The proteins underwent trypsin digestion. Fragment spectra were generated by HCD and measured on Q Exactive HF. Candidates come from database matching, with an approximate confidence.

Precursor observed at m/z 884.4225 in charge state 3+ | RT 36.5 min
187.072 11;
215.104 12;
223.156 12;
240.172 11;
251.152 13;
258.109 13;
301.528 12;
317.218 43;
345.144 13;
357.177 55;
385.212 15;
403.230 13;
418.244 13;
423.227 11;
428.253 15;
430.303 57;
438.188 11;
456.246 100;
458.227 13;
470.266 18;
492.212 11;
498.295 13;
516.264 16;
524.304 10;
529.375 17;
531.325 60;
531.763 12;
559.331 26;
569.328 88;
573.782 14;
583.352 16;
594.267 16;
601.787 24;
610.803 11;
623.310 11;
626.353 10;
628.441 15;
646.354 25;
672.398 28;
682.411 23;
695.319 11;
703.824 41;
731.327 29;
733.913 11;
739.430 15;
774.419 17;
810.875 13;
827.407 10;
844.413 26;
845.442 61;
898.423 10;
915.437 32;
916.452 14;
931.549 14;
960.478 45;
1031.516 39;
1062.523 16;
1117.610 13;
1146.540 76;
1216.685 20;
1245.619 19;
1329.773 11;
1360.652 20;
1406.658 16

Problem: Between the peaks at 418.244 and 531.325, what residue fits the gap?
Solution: The match is leucine or isoleucine (L/I): gap 113.081, residue mass 113.084.

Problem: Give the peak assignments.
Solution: [(418.244, "y3 +RDK"), (531.325, "y4 +I"), (646.354, "y5 +D"), (774.419, "y6 +Q"), (845.442, "y7 +A"), (423.227, "y7²⁺"), (960.478, "y8 +D"), (1031.516, "y9 +A"), (516.264, "y9²⁺"), (1146.540, "y10 +D"), (573.782, "y10²⁺"), (1245.619, "y11 +V"), (623.310, "y11²⁺"), (1360.652, "y12 +D"), (827.407, "y23³⁺"), (594.267, "b6"), (731.327, "b7 +H"), (844.413, "b8 +I"), (915.437, "b9 +A"), (458.227, "b9²⁺"), (1062.523, "b10 +F"), (531.763, "b10²⁺"), (610.803, "b12²⁺ +GT"), (1406.658, "b14 +AD"), (703.824, "b14²⁺"), (810.875, "b16²⁺ +VD"), (898.423, "b9-NH3"), (601.787, "b12-H2O²⁺"), (695.319, "b14-NH3²⁺"), (187.072, "internal-GE"), (215.104, "internal-DV"), (223.156, "internal-HI-CO"), (251.152, "internal-HI"), (258.109, "internal-ADA"), (345.144, "internal-GTAD"), (357.177, "internal-QDI")]

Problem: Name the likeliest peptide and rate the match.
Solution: NGEGVHHIAFGTADVDADAQDIRDK (99%)